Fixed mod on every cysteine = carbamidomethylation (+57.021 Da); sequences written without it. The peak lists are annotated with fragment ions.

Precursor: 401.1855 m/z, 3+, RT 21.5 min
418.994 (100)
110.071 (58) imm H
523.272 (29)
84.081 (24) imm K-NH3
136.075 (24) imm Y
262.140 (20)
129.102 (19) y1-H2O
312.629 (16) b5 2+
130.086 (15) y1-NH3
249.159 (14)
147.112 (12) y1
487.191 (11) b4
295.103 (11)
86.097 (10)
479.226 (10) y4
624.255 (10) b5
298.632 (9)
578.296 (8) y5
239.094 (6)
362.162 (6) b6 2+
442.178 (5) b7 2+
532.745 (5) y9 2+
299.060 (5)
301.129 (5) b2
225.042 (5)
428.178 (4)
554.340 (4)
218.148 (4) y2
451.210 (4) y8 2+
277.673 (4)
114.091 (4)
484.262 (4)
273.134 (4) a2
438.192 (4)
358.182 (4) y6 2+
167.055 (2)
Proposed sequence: HYGEHVCTAK 0.99
Mass error: +0.1 ppm
Stretches of unproven order: G3-E4

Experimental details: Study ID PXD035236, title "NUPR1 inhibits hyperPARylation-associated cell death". Biological source: Homo sapiens. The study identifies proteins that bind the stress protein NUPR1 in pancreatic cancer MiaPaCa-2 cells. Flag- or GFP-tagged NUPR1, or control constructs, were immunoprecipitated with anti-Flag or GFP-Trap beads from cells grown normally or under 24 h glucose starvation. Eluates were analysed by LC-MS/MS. Experimental condition: strain: MiaPaCa-2; material: cell lysate immunoprecipitate; genotype: Flag-NUPR1 overexpression; treatment: glucose starvation; time: 24 h; extract: anti-Flag immunoprecipitation. The digesting enzyme was trypsin. How were the spectra acquired? On Q Exactive Plus, using HCD.